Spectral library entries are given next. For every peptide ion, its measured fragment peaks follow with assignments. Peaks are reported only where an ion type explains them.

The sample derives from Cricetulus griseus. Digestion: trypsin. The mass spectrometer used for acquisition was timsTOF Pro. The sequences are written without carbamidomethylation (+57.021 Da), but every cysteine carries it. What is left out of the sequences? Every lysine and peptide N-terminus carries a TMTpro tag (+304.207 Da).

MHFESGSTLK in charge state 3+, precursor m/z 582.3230
692.389 ... 57 a3
665.447 ... 54 y3
573.310 ... 248 b2
564.401 ... 86 y2
545.318 ... 182 a2
451.320 ... 145 y1
436.255 ... 438 b1
425.215 ... 30 b4^2+
408.258 ... 98 a1
305.215 ... 59 cleaved tag
287.159 ... 33 b2^2+
120.081 ... 1000 imm. F
110.072 ... 958 imm. H
Confidence: 99%

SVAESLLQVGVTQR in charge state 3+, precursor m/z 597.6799
900.521 ... 292 y8
891.510 ... 315 b6
787.440 ... 594 y7
778.423 ... 1000 b5
770.414 ... 211 y7-17
760.414 ... 790 b5-18
750.430 ... 159 a5
691.393 ... 911 b4
659.381 ... 777 y6
562.348 ... 573 b3
560.313 ... 795 y5
491.315 ... 523 b2
392.248 ... 202 b1
175.121 ... 274 y1
Confidence: 99%

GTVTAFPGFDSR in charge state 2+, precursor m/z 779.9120
1558.814 ... 1000 p
881.508 ... 61 b6
734.432 ... 46 b5
716.425 ... 17 b5-18
678.322 ... 54 y6
663.396 ... 16 b4
661.299 ... 31 y6-17
645.385 ... 14 b4-18
562.351 ... 33 b3
262.151 ... 36 y2
175.116 ... 73 y1
158.094 ... 99 y1-17
120.082 ... 133 imm. F
Confidence: 99%

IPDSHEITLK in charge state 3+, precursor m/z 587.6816
854.464 ... 124 b5
778.532 ... 83 y4
717.406 ... 370 b4
699.390 ... 65 b4-18
689.410 ... 45 a4
665.448 ... 169 y3
630.377 ... 234 b3
566.218 ... 58 internal-PDSHE
564.402 ... 79 y2
492.260 ... 46 b6^2+
483.258 ... 36 b6-18^2+
451.318 ... 61 y1
418.299 ... 226 b1
390.303 ... 95 a1
305.215 ... 62 cleaved tag
110.072 ... 1000 imm. H
Confidence: 99%